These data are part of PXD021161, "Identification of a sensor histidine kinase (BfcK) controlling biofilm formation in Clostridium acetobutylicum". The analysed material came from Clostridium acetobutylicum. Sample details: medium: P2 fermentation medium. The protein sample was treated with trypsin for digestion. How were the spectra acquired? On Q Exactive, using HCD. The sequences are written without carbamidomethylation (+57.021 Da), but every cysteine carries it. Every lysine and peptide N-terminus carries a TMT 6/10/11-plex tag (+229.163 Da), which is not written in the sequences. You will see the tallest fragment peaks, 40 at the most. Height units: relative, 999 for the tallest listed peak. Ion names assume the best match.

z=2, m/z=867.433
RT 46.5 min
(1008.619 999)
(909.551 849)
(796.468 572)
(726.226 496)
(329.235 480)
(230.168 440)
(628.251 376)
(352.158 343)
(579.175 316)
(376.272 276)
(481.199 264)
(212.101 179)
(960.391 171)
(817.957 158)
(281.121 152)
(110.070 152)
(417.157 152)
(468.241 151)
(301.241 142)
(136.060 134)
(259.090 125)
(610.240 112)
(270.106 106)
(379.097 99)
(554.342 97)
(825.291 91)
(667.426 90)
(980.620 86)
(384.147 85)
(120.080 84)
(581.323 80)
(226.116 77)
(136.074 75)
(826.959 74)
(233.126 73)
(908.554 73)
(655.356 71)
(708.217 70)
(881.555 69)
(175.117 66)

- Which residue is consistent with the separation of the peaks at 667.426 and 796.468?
  With a residue mass of 129.043, glutamate (E) matches the gap of 129.042.

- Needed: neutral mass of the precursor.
  By the relation M = (m/z − 1.00728) × 2, M is 1732.851 Da.

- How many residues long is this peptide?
  Number of residues: 13.

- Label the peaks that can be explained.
  y_6 726.226
y_7 825.291
b_1 329.235
b_3 554.342
b_4 667.426
b_5 796.468
b_6 909.551
b_7 1008.619
y_2-H2O 259.090
y_4-H3PO4 417.157
y_6-H3PO4 628.251
y_6-H2O 708.217
a_1 301.241
a_6 881.555
a_7 980.620
internal PN 212.101
internal PQ 226.116
internal PNS(+79.97) 379.097
internal PQLE 468.241
internal PNS(+79.97)AE 579.175
internal PQLEI 581.323
cleaved tag 230.168

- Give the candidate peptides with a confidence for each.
  VPQLEIVPNS(+79.97)AEE (almost certain)